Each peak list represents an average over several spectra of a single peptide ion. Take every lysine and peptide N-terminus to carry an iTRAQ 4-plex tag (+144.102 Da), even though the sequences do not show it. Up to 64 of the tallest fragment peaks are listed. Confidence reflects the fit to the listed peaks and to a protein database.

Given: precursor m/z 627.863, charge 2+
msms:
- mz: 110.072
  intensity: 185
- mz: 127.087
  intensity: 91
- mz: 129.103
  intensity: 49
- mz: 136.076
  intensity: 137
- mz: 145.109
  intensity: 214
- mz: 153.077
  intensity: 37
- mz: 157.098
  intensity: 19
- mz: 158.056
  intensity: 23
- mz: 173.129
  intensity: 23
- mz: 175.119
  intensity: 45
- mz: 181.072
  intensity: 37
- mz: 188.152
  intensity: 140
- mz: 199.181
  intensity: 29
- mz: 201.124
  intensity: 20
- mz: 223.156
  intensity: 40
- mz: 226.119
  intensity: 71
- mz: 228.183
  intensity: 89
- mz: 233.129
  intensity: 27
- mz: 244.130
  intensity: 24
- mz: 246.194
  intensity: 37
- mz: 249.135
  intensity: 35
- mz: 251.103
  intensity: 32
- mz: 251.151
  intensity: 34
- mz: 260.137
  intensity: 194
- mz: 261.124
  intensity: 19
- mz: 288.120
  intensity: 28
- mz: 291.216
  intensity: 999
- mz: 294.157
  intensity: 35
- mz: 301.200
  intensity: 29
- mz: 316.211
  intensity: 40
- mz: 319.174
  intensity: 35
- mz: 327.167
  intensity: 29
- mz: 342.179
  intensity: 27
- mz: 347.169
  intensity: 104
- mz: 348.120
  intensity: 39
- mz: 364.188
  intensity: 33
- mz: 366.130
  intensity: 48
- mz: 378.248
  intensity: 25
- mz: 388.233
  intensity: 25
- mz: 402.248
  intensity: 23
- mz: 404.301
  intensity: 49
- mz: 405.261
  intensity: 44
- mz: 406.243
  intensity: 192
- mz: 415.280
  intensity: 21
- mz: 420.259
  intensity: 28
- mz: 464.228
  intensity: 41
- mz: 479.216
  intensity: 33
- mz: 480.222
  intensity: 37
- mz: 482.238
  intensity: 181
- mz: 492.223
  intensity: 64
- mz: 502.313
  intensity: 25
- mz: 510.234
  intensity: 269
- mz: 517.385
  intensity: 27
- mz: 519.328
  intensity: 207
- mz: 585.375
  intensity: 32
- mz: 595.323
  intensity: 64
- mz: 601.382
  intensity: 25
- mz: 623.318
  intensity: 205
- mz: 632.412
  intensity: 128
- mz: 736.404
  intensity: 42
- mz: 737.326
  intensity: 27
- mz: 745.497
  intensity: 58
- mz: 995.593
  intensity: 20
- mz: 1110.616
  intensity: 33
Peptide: DSYLIIDK
Probability: 99%
Mods: only the fixed ones
Chemical formula: C52[13C]6H95N11[15N]2O17
Calculated monoisotopic mass: 1253.7111 Da
Cleavages seen: 7 of 7
Labelled peaks:
* 136.076 = imm. Y
* 145.109 = intact tag
* 251.103 = internal SY
* 260.137 = b1
* 291.216 = y1
* 319.174 = a2
* 347.169 = b2
* 364.188 = internal SYL
* 388.233 = y2-H2O
* 406.243 = y2
* 482.238 = a3
* 492.223 = b3-H2O
* 510.234 = b3
* 519.328 = y3
* 595.323 = a4
* 623.318 = b4
* 632.412 = y4
* 736.404 = b5
* 745.497 = y5
* 995.593 = y7

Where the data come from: Sample organism: Plasmodium falciparum. Frag. method: HCD.